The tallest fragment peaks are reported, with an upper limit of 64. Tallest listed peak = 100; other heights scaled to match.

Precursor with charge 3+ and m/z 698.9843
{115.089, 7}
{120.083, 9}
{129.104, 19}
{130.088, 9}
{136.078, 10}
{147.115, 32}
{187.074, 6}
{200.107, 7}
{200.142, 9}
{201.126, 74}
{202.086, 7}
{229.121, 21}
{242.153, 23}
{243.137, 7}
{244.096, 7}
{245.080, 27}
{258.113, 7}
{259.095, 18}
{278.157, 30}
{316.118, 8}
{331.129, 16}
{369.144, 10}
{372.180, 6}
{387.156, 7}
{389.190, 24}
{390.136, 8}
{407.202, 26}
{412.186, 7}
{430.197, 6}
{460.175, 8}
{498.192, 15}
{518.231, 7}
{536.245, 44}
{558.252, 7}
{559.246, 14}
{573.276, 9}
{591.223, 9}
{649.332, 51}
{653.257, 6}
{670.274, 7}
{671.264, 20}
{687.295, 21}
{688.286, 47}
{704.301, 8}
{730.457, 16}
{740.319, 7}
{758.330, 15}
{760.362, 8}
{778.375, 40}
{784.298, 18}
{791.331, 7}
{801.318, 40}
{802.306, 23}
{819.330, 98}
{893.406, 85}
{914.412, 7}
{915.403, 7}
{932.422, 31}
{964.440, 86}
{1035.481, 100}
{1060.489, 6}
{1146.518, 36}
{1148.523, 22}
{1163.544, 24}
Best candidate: N(deam)LSNEEMIQAADELEEMK
Match probability: 98%
Alternatives: none close
PTMs: deamidation on N1
Calculated monoisotopic mass: 2093.9133 Da
Matched intensity: 86%
Protein match: Transcription elongation factor A protein-like 1 (TCEAL1, Q15170)
Protein positions: 121-138
Order taken from the database: N1-L2, S3-N4
What each peak is: 129.10 y1-H2O | 130.09 y1-NH3 | 147.12 y1 | 187.07 internal-AD | 200.11 internal-QA | 201.13 a2 | 202.09 internal-SN | 229.12 b2 | 242.15 internal-IQ | 243.14 internal-EL | 244.10 internal-NE | 245.08 internal-DE | 258.11 internal-AAD | 259.10 internal-EE | 278.16 y2 | 316.12 internal-ADE | 331.13 internal-SNE | 372.18 internal-ELE | 387.16 internal-AADE | 389.19 y3-H2O | 390.14 internal-EEM | 407.20 y3 | 412.19 b4-H2O | 430.20 b4 | 460.18 internal-SNEE | 518.23 y4-H2O | 536.25 y4 | 559.25 b5 | 573.28 y10-H2O++ | 649.33 y5 | 670.27 b6-H2O | 671.26 b6-NH3 | 688.29 b6 | 760.36 y6-H2O | 778.38 y6 | 791.33 a7 | 801.32 b7-H2O | 802.31 b7-NH3 | 819.33 b7 | 893.41 y7 | 914.41 b8-H2O | 932.42 b8 | 964.44 y8 | 1035.48 y9 | 1146.52 y10-NH3 | 1163.54 y10

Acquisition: The sample material stems from Homo sapiens. The enzyme used for digestion was trypsin. Peptides were fragmented with HCD.